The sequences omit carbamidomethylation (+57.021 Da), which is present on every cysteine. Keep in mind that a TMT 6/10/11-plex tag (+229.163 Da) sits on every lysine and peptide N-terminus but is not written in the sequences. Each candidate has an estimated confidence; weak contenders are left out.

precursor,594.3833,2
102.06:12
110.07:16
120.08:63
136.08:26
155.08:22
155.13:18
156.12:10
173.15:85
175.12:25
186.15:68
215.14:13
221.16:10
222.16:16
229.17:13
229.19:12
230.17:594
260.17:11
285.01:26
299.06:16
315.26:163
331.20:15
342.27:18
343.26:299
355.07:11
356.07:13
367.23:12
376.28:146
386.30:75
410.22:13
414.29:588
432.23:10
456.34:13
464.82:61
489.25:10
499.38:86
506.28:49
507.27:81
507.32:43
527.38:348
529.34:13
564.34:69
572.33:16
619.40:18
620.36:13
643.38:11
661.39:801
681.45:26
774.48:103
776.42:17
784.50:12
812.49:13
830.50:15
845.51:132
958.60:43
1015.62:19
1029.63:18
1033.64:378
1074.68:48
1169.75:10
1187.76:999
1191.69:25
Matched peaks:
- 155.08: PG internal
- 230.17: tag ion
- 315.26: a1
- 331.20: y4^2+
- 343.26: b1
- 376.28: y1
- 386.30: a2
- 414.29: b2
- 499.38: a3
- 507.32: y2
- 527.38: b3
- 564.34: y3
- 643.38: y4-H2O
- 661.39: y4
- 681.45: b5
- 774.48: y5
- 784.50: a6
- 812.49: b6
- 845.51: y6
- 1187.76: parent
Peptide: LALPGMK
ID confidence: 0.99
Chemical formula: C49[13C]8H100N10[15N]2O12S | Precursor error: +0.6 ppm | Matched intensity: 77% | Cleavages seen: 6 of 6 | Source protein: D-beta-hydroxybutyrate dehydrogenase (hbdH1, Q9X6U2) | Position in protein: 122-128 | Taxon: Cupriavidus necator | Precursor neutral mass: 1186.752 Da

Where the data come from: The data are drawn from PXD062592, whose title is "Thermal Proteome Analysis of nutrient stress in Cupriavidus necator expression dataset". The sample was obtained from Cupriavidus necator H16. Recorded for this sample: strain: H16; material: cells. The proteins were cleaved with trypsin. The peptides were measured on Q Exactive. Fragment m/z values are singly charged equivalents where a charge could be assigned, and as recorded otherwise.